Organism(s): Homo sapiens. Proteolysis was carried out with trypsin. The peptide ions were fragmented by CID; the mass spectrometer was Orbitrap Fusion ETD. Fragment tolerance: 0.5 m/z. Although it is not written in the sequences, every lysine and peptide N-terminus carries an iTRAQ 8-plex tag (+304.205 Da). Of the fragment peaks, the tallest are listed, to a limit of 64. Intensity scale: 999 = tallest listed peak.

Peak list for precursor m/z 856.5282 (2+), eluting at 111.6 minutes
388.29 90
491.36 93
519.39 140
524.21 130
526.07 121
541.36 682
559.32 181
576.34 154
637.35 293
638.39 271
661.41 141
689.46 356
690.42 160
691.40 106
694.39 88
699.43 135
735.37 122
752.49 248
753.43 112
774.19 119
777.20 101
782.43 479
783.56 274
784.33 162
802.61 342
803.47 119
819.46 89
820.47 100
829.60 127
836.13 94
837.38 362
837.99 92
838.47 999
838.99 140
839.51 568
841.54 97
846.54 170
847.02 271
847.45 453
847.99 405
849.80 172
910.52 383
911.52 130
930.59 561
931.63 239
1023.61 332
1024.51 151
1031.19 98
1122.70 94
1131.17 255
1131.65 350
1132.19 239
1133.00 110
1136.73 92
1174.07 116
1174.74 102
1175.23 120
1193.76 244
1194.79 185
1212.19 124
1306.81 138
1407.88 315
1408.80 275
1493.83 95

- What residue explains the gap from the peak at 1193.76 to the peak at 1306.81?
  The two peaks differ by 113.05; this matches leucine or isoleucine (L/I), residue mass 113.08.

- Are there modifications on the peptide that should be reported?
  No modifications to list.

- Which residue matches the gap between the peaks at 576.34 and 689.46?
  Gap 113.12: leucine or isoleucine (L/I), residue mass 113.08.

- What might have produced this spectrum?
  TIGIIGAPFSK
Confidence: 99%

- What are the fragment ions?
  491.36 -> a2, 519.39 -> b2, 576.34 -> b3, 661.41 -> a4, 689.46 -> b4, 690.42 -> b4 M+1, 782.43 -> y4, 783.56 -> y4 M+1, 802.61 -> b5, 803.47 -> b5 M+1, 841.54 -> b6-H2O, 847.45 -> prec-H2O++, 910.52 -> y6, 911.52 -> y6 M+1, 930.59 -> b7, 931.63 -> b7 M+1, 1023.61 -> y7, 1024.51 -> y7 M+1, 1136.73 -> y8, 1174.74 -> b9, 1193.76 -> y9, 1194.79 -> y9 M+1, 1306.81 -> y10

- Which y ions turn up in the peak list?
  y4, y6, y7, y8, y9 and y10.

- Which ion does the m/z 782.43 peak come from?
  m/z 782.43 represents y4, namely the last 4 residues (PFSK), charge 1+.

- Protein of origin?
  Arginase-1 (ARG1, P05089), residues 7 to 17.

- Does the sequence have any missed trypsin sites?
  No, none.